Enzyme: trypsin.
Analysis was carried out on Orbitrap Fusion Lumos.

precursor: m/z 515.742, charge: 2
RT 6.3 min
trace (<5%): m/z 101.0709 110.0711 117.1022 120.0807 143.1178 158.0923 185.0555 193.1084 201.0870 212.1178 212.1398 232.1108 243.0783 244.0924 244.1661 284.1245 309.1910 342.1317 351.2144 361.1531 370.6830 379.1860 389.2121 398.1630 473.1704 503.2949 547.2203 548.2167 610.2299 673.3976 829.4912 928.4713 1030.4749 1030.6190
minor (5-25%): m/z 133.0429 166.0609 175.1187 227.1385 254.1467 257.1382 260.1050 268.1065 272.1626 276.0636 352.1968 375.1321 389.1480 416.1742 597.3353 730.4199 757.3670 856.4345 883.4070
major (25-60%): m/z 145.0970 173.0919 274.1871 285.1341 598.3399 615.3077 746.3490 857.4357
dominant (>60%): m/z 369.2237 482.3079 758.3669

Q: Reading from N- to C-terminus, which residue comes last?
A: Arginine, R.

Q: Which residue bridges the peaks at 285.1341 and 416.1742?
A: The gap amounts to 131.0401; the matching residue is methionine (M) at residue mass 131.0405.

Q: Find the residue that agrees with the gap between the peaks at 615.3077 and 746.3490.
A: The spacing comes out at 131.0413. That corresponds to methionine (M), residue mass 131.0405.

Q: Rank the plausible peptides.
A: FHMPEDVR
Confidence: 0.99

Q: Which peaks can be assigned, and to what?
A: 110.0711 immonium H, 120.0807 immonium F, 158.0923 y1-NH3, 175.1187 y1, 257.1382 a2, 274.1871 y2, 285.1341 b2, 342.1317 internal PED, 389.2121 y3, 398.1630 b3-H2O, 416.1742 b3, 473.1704 internal MPED, 615.3077 y5, 746.3490 y6, 883.4070 y7, 1030.4749 prec

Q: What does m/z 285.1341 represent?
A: m/z 285.1341 is identified as b2, representing the first 2 residues (FH), charge 1+.

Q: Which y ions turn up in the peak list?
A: y1, y2, y3, y5, y6 and y7.